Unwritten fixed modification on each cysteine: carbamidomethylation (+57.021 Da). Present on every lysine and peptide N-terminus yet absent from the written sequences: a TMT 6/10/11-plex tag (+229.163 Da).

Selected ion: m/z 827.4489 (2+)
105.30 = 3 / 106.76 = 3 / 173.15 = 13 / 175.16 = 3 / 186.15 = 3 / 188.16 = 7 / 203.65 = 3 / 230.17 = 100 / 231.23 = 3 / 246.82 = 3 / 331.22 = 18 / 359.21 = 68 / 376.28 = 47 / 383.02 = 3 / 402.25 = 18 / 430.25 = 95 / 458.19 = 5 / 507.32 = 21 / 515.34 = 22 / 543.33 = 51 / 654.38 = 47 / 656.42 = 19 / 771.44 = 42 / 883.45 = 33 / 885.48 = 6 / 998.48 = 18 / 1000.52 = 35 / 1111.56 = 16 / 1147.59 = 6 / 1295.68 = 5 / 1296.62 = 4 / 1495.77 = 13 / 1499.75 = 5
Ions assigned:
y1 376.28
y2 507.32
y3 654.38
y5 883.45
y6 998.48
y7 1111.56
y9 1295.68
b1 359.21
b2 430.25
b3 543.33
b4 656.42
b5 771.44
b6 885.48
b7 1000.52
b8 1147.59
a1 331.22
a2 402.25
a3 515.34
internal-LDND 458.19
whole tag 230.17
First choice: EAILDNDFMK (prob. 0.99)
Elemental formula: C68[13C]8H122N14[15N]2O22S; Calculated mass: 1652.8849 Da; Bonds covered: 9 of 9; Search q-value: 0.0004; Organism: Homo sapiens; Neutral mass: 1652.883 Da

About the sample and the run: The sample derives from Homo sapiens. Conditions of this sample: material: lysate mix of HEK293, K-562, HepG2 cells and placenta; method: kinobeads pull-down, TMT labelled. enzyme=trypsin.